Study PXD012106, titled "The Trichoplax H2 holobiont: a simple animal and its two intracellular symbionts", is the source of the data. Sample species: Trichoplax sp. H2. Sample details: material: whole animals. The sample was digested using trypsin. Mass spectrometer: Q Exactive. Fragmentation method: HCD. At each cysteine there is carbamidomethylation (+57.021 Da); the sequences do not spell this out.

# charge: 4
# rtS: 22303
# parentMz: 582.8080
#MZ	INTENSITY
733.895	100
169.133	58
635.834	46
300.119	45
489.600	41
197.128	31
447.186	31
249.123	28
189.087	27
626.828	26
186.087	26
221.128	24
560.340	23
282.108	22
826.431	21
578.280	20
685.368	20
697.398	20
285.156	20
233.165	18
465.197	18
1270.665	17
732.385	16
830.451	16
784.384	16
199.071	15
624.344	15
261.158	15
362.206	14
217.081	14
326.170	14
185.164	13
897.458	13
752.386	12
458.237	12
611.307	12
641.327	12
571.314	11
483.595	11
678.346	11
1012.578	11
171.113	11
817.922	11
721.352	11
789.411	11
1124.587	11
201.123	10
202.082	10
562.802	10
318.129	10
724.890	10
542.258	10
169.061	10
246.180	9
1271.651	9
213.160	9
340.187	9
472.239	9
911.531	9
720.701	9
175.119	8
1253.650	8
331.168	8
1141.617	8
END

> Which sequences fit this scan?
DTTFIVGQPVEETTLHGEKVK
How sure: very high, 99%

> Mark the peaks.
733.895 -> y13^2; 169.133 -> int. PV-CO; 635.834 -> y11^2; 300.119 -> b3-H2O; 489.600 -> y13^3; 197.128 -> int. PV; 447.186 -> b4-H2O; 249.123 -> int. TF; 189.087 -> a2; 626.828 -> y11-H2O^2; 186.087 -> int. GQ; 221.128 -> int. TF-CO; 560.340 -> y5; 826.431 -> y15^2; 578.280 -> b5; 685.368 -> y12^2; 697.398 -> y6; 285.156 -> int. VGQ; 233.165 -> int. FI-CO; 465.197 -> b4; 1270.665 -> y11; 199.071 -> b2-H2O; 261.158 -> int. FI; 362.206 -> int. TFI; 217.081 -> b2; 326.170 -> int. PVE; 185.164 -> int. IV-CO; 571.314 -> y10^2; 1012.578 -> y9; 817.922 -> y15-NH3^2; 789.411 -> y14-NH3^2; 1124.587 -> y10-NH3; 562.802 -> y10-NH3^2; 318.129 -> b3; 724.890 -> y13-H2O^2; 246.180 -> y2; 213.160 -> int. IV; 911.531 -> y8; 1141.617 -> y10

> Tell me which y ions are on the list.
y2, y5, y6, y8, y9, y10, y11, y12, y13 and y15.

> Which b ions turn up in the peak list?
b2, b3, b4 and b5.

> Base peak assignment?
At m/z 733.895: y13^2, corresponding to the last 13 residues (PVEETTLHGEKVK), charge 2+.